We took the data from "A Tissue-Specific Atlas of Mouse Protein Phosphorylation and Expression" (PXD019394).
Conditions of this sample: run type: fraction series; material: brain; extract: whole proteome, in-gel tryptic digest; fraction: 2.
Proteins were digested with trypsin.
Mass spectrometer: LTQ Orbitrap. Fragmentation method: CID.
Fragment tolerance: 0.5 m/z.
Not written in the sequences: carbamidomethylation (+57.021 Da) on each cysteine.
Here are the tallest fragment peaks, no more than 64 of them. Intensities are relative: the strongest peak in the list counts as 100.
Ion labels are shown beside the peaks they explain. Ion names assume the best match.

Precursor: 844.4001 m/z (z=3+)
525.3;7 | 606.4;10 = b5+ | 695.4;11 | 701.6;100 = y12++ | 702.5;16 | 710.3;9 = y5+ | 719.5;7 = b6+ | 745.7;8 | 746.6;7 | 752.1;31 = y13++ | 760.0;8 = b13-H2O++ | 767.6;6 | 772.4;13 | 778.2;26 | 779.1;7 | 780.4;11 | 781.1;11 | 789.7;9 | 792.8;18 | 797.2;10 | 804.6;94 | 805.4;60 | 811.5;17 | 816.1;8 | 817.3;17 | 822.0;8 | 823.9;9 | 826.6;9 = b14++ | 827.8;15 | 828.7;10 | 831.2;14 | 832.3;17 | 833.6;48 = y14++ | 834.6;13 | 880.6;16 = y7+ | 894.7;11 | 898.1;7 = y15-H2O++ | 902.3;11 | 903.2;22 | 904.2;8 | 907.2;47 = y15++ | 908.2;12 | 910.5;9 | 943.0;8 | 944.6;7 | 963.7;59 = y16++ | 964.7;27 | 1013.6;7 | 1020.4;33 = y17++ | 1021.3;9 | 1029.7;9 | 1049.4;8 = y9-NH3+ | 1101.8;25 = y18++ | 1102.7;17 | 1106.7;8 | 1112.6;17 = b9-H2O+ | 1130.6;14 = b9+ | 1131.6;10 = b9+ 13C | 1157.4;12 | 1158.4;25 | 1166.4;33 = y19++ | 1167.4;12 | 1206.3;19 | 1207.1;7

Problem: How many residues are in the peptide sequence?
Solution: The peptide has 21 residues.

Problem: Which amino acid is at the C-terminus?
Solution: R (arginine).

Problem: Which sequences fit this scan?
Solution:
1. VTEYLIM[+15.9949]YTPTHADGLEMQFR, 99%

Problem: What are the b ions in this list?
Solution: b5, b6, b9 and b14.

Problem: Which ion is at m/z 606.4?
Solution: You are looking at b5+ at m/z 606.4, which corresponds to the first 5 residues (VTEYL), charge 1+.